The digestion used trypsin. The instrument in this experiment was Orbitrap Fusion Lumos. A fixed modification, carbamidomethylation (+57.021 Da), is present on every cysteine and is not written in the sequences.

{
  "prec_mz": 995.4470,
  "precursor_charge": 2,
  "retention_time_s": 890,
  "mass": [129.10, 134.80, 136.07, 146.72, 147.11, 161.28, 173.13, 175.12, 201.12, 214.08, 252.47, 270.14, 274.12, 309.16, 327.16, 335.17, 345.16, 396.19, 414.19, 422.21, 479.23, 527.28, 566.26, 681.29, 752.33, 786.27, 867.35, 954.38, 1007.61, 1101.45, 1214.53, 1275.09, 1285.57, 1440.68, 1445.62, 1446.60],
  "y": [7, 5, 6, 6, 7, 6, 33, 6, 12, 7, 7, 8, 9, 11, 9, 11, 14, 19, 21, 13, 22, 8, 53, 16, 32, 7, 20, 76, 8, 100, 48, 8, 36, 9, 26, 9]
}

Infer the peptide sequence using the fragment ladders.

From precursor m/z 995.4470 and charge 2+, the neutral mass comes to 1988.879 Da.

y ladder (C-terminus first), start = water + proton (19.018):
y1 147.11: +128.09 = K
y3 335.17: +188.06 = possibly G + M, or S + T
y4 422.21: +87.04 = S
y5 479.23: +57.02 = G
y6 566.26: +87.03 = S
y7 681.29: +115.03 = D
y8 752.33: +71.04 = A
y9 867.35: +115.02 = D
y10 954.38: +87.03 = S
y11 1101.45: +147.07 = F
y12 1214.53: +113.08 = L/I
y13 1285.57: +71.04 = A
y14 1445.62: +160.05 = C(+57.02)
Gap from the last y ion to MH+: 544.27 = a gap, left open

The steps fix {544.27}CALFSDADSGS{188.06}K, where a mass stands for residues that they leave open. L stands for leucine or isoleucine, which have the same mass.

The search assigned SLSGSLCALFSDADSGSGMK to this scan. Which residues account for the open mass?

544.27 Da is SLSGSL, whose residues add up to 544.286.
188.06 Da is GM, whose residues add up to 188.062.
The whole peptide comes to 1988.882 Da, against 1988.879 measured.

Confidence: almost certain
Explained peaks: y1 +K = 147.11; y3 +GM = 335.17; y4 +S = 422.21; y5 +G = 479.23; y6 +S = 566.26; y7 +D = 681.29; y8 +A = 752.33; y9 +D = 867.35; y10 +S = 954.38; y11 +F = 1101.45; y12 +L = 1214.53; y13 +A = 1285.57; y14 +C = 1445.62; b2 +SL = 201.12; y1-H2O = 129.10; b3-H2O = 270.14; b4-H2O = 327.16; b5-H2O = 414.19; b6-H2O = 527.28; a2 = 173.13; int LC = 274.12; int LCA = 345.16